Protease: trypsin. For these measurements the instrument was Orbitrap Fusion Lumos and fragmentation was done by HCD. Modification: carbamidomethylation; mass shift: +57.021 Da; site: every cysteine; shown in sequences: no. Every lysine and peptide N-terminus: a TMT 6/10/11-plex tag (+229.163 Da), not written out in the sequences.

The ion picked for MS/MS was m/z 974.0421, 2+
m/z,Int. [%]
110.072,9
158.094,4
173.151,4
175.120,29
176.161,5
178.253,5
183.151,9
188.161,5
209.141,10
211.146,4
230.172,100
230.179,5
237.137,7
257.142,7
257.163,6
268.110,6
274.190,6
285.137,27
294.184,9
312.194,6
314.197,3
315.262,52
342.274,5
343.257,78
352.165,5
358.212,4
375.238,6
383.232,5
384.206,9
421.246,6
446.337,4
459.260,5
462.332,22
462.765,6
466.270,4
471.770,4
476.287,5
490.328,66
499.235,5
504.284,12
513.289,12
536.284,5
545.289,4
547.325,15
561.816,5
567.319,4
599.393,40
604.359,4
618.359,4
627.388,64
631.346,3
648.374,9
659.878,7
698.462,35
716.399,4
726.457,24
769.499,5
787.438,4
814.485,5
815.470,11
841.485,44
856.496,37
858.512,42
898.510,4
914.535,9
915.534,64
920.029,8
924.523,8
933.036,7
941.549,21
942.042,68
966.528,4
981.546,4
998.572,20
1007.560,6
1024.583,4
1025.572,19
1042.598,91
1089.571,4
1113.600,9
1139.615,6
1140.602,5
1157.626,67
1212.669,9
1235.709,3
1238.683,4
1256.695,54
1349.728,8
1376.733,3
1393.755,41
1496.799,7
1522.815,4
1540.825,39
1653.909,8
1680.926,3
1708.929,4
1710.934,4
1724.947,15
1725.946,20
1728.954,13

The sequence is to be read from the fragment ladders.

For precursor m/z 974.0421 and charge 2+: neutral mass 1946.070 Da.

y ladder from the C-terminus, baseline water + proton = 19.018:
y1 175.120: +156.102 = R
y2 274.190: +99.070 = V
y3 375.238: +101.048 = T
y4 476.287: +101.049 = T
y5 547.325: +71.038 = A
y6 648.374: +101.049 = T
y8 858.512: +210.138 = a gap that fits L/I + P (order open)
Subtract the last y ion from the whole peptide (MH+): 1088.56 = a stretch of undetermined residues

b ions read from the N-terminal end; the starting point is a proton (1.007):
b1 343.257: +342.250 = L/I with the terminal +229.16
b2 490.328: +147.071 = F
b3 627.388: +137.060 = H
b4 726.457: +99.069 = V
b5 841.485: +115.028 = D
b7 1089.571: +248.086 = a gap that fits M(+15.99) + T (order open)

Reading, N- to C-terminus: LFHVD<gap 248.086><gap 210.138>TATTVR (unresolved stretches are given as masses). Mass does not tell L from I, so L stands for either.

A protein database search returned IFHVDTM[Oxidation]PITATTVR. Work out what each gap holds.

The gap of 248.086 is TM[Oxidation], calculated 248.083.
The gap of 210.138 is PI, calculated 210.137.
Peptide mass: 1946.050 Da (calculated).

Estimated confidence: firm, 99%
Peaks accounted for: 110.072 is imm. H; 158.094 is y1-NH3; 175.120 is y1; 230.172 is tag ion; 257.163 is y2-NH3; 274.190 is y2; 294.184 is int(PIT-H2O); 312.194 is int(PIT); 315.262 is a1; 343.257 is b1; 352.165 is int(HVD); 358.212 is y3-NH3; 375.238 is y3; 383.232 is int(PITA); 384.206 is int(FHV); 421.246 is y8-NH3^2+; 459.260 is y4-NH3; 462.332 is a2; 476.287 is y4; 490.328 is b2; 499.235 is int(FHVD); 536.284 is b7-H2O^2+; 545.289 is b7^2+; 547.325 is y5; 599.393 is a3; 627.388 is b3; 631.346 is y6-NH3; 648.374 is y6; 698.462 is a4; 726.457 is b4; 841.485 is b5; 858.512 is y8; 924.523 is b6-H2O; 941.549 is y9-CH4SO; 942.042 is p-CH4SO^2+; 1025.572 is b7-CH4SO; 1042.598 is y10-CH4SO; 1089.571 is b7; 1157.626 is y11-CH4SO; 1235.709 is b9-CH4SO; 1256.695 is y12-CH4SO; 1393.755 is y13-CH4SO; 1540.825 is y14-CH4SO